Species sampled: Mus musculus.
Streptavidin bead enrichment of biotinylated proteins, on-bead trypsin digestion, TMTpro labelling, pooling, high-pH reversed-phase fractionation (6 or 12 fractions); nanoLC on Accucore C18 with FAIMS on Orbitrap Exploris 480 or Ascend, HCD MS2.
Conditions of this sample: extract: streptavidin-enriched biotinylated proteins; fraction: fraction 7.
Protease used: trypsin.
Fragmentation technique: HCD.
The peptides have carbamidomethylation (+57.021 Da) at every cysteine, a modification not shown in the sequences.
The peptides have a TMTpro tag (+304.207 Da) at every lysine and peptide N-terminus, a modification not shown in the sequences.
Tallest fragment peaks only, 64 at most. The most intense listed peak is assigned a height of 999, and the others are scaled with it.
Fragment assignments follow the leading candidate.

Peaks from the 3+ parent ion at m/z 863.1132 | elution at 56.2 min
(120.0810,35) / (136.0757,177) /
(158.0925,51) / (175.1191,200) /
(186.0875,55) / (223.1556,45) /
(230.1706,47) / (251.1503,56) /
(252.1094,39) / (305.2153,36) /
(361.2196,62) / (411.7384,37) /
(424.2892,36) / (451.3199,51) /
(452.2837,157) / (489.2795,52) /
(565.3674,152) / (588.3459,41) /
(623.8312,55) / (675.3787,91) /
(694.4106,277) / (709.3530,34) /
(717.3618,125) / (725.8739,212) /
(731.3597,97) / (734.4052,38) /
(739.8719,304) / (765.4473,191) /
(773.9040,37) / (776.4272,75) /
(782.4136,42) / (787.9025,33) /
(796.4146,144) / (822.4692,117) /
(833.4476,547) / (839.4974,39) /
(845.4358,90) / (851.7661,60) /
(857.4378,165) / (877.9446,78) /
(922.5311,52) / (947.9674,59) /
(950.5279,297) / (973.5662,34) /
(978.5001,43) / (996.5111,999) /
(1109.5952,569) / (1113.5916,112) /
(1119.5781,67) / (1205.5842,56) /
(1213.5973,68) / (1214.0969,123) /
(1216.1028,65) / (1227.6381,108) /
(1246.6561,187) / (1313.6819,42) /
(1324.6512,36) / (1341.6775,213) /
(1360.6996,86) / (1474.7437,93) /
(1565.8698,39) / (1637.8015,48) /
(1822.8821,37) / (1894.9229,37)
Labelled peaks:
- y1, 175.1191
- y3, 361.2196
- y4, 489.2795
- y5, 588.3459
- y6, 675.3787
- y7, 776.4272
- y8, 833.4476
- y9, 996.5111
- y10, 1109.5952
- y11, 1246.6561
- y11^2, 623.8312
- y12, 1360.6996
- y13, 1474.7437
- y14, 1637.8015
- y16, 1822.8821
- b1, 452.2837
- b2, 565.3674
- b3, 694.4106
- b4, 765.4473
- b5, 822.4692
- b6, 950.5279
- b7, 1113.5916
- b8, 1227.6381
- b9, 1341.6775
- b10^2, 739.8719
- b11^2, 796.4146
- b12^2, 877.9446
- y1-NH3, 158.0925
- y9-H2O, 978.5001
- b9-NH3, 1324.6512
- b10-NH3^2, 731.3597
- b11-NH3^2, 787.9025
- b14-H2O^2, 947.9674
- a1, 424.2892
- a6, 922.5311
- a9, 1313.6819
- precursor-NH3^3, 857.4378
- internal GQ, 186.0875
- internal HL-CO, 223.1556
- internal HL, 251.1503
- internal NH, 252.1094
- immonium F, 120.0810
- immonium Y, 136.0757
- intact tag, 305.2153
Peptide call: FIEAGQYNNHLYGTSVQSVR
How sure: secure
PTMs: only the fixed ones
Precursor mass error: +1.0 ppm
Explained intensity: 83%
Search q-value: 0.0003
From protein: Disks large homolog 1 (Dlg1, Q811D0)
Observed mass: 2586.318 Da
Residues the ladder does not order: S18-V19